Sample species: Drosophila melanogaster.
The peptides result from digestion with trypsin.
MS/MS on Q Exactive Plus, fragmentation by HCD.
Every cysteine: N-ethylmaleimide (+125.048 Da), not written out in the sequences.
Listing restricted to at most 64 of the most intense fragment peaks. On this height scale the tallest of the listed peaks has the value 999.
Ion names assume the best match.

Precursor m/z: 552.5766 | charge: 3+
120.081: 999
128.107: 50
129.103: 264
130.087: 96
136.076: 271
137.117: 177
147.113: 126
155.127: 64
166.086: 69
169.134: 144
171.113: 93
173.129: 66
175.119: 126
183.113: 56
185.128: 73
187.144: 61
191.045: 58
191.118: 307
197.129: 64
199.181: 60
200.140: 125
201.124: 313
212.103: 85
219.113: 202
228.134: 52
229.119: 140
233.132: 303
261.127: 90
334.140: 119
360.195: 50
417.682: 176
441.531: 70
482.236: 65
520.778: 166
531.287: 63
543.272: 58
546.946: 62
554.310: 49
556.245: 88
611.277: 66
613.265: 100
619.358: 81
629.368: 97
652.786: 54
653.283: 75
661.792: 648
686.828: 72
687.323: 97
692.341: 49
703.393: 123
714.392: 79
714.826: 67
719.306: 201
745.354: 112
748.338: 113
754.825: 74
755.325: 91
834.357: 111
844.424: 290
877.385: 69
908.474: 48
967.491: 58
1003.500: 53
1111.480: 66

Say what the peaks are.
175.119 -> y1 +R | 482.236 -> y4 +YGS | 611.277 -> y5 +E | 748.338 -> y6 +H | 877.385 -> y7 +E | 1111.480 -> y9 +SF | 556.245 -> y9++ | 613.265 -> y10++ +N | 661.792 -> y11++ +P | 441.531 -> y11+++ | 719.306 -> y12++ +D | 754.825 -> y13++ +A | 219.113 -> b2 +FA | 334.140 -> b3 +D | 652.786 -> y11-H2O++ | 653.283 -> y11-NH3++ | 191.118 -> a2 | 212.103 -> internal-PN | 120.081 -> imm(F) | 136.076 -> imm(Y) | 755.325 -> y13++ M+1

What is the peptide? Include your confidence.
FADPNSFEHEYGSR
Probability: 0.99